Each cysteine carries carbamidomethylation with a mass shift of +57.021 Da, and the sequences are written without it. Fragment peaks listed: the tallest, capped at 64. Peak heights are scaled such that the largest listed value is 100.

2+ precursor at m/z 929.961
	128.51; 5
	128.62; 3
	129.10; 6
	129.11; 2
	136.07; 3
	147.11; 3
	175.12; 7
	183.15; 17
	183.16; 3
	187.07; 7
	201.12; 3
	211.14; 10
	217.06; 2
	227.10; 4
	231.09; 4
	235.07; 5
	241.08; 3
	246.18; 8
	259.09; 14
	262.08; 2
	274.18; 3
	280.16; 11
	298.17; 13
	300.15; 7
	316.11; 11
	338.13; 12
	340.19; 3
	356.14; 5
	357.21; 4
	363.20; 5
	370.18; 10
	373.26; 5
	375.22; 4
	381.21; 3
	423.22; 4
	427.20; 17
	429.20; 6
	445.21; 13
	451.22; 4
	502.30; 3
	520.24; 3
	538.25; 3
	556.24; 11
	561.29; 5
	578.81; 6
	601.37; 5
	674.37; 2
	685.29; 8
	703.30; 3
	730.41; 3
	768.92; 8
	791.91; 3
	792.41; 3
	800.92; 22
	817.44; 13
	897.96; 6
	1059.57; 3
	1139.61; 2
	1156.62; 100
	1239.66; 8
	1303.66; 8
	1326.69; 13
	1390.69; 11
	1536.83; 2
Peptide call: EEPLSM(ox)PELSEVEVVR
Match probability: 0.99
Intensity explained: 60%
Bond coverage: 13 of 15
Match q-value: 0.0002
Protein: Probable glycine dehydrogenase (decarboxylating) subunit 2 (gcvPB, B5Y9D3)
Residues: 36-51
Organism: Coprothermobacter proteolyticus
Residues the ladder does not order: E8-L9
Peak annotations: 175.12 (y1), 274.18 (y2), 373.26 (y3), 502.30 (y4), 601.37 (y5), 730.41 (y6), 817.44 (y7), 1059.57 (y9), 1156.62 (y10), 578.81 (y10++), 1303.66 (y11), 1390.69 (y12), 800.92 (y14++), 259.09 (b2), 356.14 (b3), 703.30 (b6), 1239.66 (y11-CH4SO), 1326.69 (y12-CH4SO), 1536.83 (y14-CH4SO), 768.92 (y14-CH4SO++), 791.91 (y14-H2O++), 241.08 (b2-H2O), 338.13 (b3-H2O), 451.22 (b4-H2O), 538.25 (b5-H2O), 685.29 (b6-H2O), 231.09 (a2), 897.96 (parent-CH4SO++), 340.19 (internal EPL), 445.21 (internal PLSM(ox)), 792.41 (y14-H2O++ iso1)

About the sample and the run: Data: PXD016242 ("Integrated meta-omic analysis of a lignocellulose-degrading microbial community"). Experimental condition: organism: SEM1b microbial consortium (Ruminiclostridium thermocellum, Coprothermobacter proteolyticus, Methanothermobacter thermautotrophicus and others); material: cells from culture; medium: spruce cellulose medium; time: 23 h. Peptides were generated by digestion with trypsin. Acquisition details: instrument Q Exactive, fragmentation HCD.